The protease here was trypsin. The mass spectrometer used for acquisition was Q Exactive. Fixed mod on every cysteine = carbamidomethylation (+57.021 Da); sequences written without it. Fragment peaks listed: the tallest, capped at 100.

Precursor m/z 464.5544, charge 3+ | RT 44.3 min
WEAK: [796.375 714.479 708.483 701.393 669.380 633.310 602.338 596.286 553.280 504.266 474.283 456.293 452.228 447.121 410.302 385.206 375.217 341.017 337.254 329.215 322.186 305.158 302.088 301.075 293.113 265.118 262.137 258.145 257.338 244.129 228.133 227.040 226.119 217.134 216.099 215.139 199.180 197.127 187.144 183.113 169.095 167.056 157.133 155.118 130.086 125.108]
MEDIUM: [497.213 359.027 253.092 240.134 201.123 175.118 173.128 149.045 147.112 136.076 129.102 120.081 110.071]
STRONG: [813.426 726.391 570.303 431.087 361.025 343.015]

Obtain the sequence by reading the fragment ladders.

For precursor m/z 464.5544 and charge 3+: neutral mass 1390.641 Da.

y series from the C-terminal end, starting value H2O + H+ (19.018):
y1 147.112: +128.094 = K
y2 262.137: +115.025 = D
y3 375.217: +113.080 = L/I
y4 504.266: +129.049 = E
y5 633.310: +129.044 = E
y6 796.375: +163.065 = Y
From the end of the y ladder to the whole peptide (MH+): 595.27 = an open gap

Start at 1.007 (a proton) and follow the b series from the N-terminus:
b2 253.092: +252.085 = a gap consistent with D + H
b4 497.213: +244.121 = a gap consistent with F + P, or L/I + M
b5 596.286: +99.073 = V

Putting the steps together: <252.085><244.121>VYEELDK. This is not a full sequence. Mass does not tell L from I, so L stands for either.

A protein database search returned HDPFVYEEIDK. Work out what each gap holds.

Gap 252.085 -> HD (252.086)
Gap 244.121 -> PF (244.121)
Calculated mass 1390.640 Da; observed 1390.641 Da.

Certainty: firm, 99%
Annotation: {"imm H": 110.071, "imm F": 120.081, "y1-H2O+": 129.102, "y1-NH3+": 130.086, "imm Y": 136.076, "y1+": 147.112, "y2-H2O+": 244.129, "b2+": 253.092, "y2+": 262.137, "y3+": 375.217, "b4+": 497.213, "y4+": 504.266, "b5+": 596.286, "y5+": 633.310, "y6+": 796.375}